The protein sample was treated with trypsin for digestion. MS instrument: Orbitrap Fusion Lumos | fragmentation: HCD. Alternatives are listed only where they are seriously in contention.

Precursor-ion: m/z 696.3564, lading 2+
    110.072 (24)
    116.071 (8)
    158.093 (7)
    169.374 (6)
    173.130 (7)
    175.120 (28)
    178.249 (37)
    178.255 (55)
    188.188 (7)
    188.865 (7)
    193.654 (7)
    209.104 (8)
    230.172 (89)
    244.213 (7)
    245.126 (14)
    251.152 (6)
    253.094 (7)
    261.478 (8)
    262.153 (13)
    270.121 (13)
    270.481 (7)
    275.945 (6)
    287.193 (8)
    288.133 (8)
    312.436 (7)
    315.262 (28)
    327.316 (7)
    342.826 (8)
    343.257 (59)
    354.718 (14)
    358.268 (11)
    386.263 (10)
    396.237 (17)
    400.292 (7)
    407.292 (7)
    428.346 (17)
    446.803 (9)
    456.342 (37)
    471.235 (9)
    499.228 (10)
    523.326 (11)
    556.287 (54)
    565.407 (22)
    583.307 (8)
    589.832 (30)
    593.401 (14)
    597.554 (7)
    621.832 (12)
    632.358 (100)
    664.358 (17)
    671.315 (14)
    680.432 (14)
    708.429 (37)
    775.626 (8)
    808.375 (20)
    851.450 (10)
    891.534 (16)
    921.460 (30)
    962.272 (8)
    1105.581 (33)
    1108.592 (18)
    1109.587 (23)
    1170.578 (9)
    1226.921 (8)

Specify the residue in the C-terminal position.
Arginine, R.

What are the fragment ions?
175.12 (y1 +R) | 262.15 (y2 +S) | 343.26 (b1 +[+229.1629]-L) | 456.34 (b2 +L) | 593.40 (b3 +H) | 708.43 (b4 +D) | 354.72 (b4++) | 158.09 (y1-NH3) | 245.13 (y2-NH3) | 315.26 (a1) | 428.35 (a2) | 565.41 (a3) | 680.43 (a4) | 664.36 (prec-CH4SO++) | 110.07 (imm(H)) | 230.17 (whole tag)

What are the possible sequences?
[+229.1629]-LLHDM[+15.9949]QM[+15.9949]SR
Probability: 99%